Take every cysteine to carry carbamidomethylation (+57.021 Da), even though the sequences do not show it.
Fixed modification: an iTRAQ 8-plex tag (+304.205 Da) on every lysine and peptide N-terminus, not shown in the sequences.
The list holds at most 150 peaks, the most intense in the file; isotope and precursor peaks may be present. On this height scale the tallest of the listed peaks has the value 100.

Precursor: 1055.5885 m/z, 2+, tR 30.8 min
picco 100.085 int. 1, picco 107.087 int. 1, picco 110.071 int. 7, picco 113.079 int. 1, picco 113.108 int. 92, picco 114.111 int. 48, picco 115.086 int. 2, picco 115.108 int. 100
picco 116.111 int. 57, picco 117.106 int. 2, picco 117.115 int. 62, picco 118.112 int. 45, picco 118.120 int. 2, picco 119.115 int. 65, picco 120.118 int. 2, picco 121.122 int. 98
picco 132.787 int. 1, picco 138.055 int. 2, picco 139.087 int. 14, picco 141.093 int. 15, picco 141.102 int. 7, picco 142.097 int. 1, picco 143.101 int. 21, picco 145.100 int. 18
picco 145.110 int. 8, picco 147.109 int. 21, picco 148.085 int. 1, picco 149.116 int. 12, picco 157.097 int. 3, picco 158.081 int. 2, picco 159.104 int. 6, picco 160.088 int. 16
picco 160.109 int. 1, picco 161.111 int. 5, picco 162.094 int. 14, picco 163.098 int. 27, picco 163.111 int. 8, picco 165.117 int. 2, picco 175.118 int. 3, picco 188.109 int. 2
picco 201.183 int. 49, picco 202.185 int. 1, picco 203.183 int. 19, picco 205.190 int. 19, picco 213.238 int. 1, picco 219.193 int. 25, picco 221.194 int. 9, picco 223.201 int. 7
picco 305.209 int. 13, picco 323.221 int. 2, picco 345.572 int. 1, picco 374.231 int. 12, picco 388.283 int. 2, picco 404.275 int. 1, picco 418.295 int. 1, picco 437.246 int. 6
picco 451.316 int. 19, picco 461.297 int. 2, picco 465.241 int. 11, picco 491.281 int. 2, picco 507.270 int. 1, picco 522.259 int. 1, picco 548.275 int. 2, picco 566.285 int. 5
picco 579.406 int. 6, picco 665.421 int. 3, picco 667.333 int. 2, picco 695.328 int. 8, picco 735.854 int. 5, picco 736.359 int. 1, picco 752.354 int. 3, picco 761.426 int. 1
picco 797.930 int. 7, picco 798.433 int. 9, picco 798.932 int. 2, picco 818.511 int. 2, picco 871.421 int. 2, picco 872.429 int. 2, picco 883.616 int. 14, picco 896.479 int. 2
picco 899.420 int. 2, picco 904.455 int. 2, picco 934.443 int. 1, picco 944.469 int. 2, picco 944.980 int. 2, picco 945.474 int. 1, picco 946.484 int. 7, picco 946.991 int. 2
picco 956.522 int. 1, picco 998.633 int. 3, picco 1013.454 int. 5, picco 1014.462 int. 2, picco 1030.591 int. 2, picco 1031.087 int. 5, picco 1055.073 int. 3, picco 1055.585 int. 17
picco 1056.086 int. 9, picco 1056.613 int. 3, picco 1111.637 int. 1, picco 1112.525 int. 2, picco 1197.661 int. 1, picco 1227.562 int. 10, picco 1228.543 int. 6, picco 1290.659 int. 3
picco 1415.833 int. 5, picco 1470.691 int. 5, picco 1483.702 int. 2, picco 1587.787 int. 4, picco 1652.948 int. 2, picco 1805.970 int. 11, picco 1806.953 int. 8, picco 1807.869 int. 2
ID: CTEGFNVDKK - near certain
Modified residues: only the fixed ones; Formula: C71[13C]21H152N23[15N]3O27S; Calculated monoisotopic mass: 2109.1657 Da; Matched intensity: 59%; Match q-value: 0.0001; From protein: Vitronectin (VTN, P04004); Residues: 28-37; Organism: Homo sapiens; Observed mass: 2109.162 Da; Stretches of unproven order: none
Marked peaks: [(113.11, "tag reporter"), (114.11, "tag reporter"), (115.11, "tag reporter"), (116.11, "tag reporter"), (117.11, "tag reporter"), (117.12, "tag reporter"), (118.11, "tag reporter"), (118.12, "tag reporter"), (119.12, "tag reporter"), (120.12, "tag reporter"), (121.12, "tag reporter"), (305.21, "whole tag"), (437.25, "a1"), (451.32, "y1"), (465.24, "b1"), (548.28, "b2-H2O"), (566.29, "b2"), (667.33, "a3"), (695.33, "b3"), (752.35, "b4"), (871.42, "a5"), (872.43, "a5 isotope"), (883.62, "y2"), (899.42, "b5"), (998.63, "y3"), (1013.45, "b6"), (1014.46, "b6 isotope"), (1055.59, "parent++"), (1056.09, "parent++ isotope"), (1112.53, "b7"), (1227.56, "b8"), (1415.83, "y7")]

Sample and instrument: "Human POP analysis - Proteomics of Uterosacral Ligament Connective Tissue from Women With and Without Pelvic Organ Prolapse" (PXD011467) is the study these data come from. Species: Homo sapiens. Experimental condition: material: uterosacral ligament connective tissue. Enzyme used for proteolysis: trypsin. These spectra were measured on Q Exactive.